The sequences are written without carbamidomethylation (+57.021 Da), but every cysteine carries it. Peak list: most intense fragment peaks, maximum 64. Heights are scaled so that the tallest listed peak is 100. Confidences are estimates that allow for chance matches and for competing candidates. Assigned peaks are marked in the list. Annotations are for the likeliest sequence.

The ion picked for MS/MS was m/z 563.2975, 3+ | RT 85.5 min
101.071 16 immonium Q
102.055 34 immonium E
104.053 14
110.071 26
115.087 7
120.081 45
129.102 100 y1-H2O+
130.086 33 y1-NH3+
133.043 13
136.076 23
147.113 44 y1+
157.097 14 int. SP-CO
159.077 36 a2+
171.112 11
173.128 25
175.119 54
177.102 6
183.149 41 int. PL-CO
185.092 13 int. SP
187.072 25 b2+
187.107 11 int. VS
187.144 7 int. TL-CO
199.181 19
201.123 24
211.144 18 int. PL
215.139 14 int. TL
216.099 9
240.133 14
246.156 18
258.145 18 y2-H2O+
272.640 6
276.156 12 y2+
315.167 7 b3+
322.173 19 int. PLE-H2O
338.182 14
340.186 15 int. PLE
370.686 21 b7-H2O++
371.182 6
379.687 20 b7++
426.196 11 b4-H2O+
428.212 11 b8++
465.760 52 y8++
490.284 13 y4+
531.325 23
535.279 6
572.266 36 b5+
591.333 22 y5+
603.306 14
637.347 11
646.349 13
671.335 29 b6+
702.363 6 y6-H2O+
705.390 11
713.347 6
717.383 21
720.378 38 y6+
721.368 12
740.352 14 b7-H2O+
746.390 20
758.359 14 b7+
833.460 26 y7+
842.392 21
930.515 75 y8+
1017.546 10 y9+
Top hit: DAKEQVSPLETTLEK (high, 99%)
Calculated mass: 1686.8676 Da | Mass error: +1.8 ppm | Bonds covered: 11 of 14 | Protein match: DNA repair protein RAD50 (RAD50, Q92878) | Protein positions: 907-921 | Precursor neutral mass: 1686.871 Da

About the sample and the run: Species of origin: Homo sapiens. Recorded for this sample: strain: primary erythroid progenitor (CFU-E) cells; material: whole cell lysate; clinical group: healthy donor; treatment: unstimulated, growth factor deprived; method: label-free LC-MS/MS, Q Exactive. The peptides result from digestion with trypsin. The data were collected using HCD fragmentation.